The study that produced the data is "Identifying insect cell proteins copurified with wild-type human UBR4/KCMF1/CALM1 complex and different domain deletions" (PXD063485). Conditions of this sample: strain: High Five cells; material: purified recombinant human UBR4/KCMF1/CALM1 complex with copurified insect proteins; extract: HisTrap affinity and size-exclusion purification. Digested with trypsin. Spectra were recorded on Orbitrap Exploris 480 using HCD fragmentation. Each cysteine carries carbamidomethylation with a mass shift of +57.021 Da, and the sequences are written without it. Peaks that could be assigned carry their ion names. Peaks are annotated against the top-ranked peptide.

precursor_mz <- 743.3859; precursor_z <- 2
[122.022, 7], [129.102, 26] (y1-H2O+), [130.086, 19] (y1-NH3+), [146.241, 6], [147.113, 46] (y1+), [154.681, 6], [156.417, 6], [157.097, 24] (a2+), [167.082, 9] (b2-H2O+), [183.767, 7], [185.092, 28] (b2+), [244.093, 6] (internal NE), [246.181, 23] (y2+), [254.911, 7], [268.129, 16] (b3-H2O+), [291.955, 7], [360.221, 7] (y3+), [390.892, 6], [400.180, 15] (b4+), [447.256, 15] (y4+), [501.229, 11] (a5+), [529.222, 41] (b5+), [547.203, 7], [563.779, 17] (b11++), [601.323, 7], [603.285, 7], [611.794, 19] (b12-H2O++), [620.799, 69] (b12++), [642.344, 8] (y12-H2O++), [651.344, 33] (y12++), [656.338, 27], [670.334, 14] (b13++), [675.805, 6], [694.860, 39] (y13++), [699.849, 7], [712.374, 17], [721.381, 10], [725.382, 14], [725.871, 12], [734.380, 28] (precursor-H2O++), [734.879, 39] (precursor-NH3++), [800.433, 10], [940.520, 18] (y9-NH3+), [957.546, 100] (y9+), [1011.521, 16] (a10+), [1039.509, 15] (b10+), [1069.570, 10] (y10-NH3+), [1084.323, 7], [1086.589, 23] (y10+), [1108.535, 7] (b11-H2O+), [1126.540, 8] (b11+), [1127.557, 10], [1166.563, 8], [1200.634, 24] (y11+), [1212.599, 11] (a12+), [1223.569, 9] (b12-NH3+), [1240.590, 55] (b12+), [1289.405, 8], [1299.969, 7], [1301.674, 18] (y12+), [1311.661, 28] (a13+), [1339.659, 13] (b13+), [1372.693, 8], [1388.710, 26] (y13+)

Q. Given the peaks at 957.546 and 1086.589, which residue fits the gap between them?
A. For a gap of 129.043, the match is glutamate (E), with residue mass 129.043.

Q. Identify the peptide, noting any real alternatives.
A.
  PSTNEPTRGVSNVK [very strong]

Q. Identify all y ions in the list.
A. y1, y2, y3, y4, y9, y10, y11, y12 and y13.

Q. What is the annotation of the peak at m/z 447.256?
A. For m/z 447.256, the assignment is y4+: the last 4 residues (SNVK), charge 1+.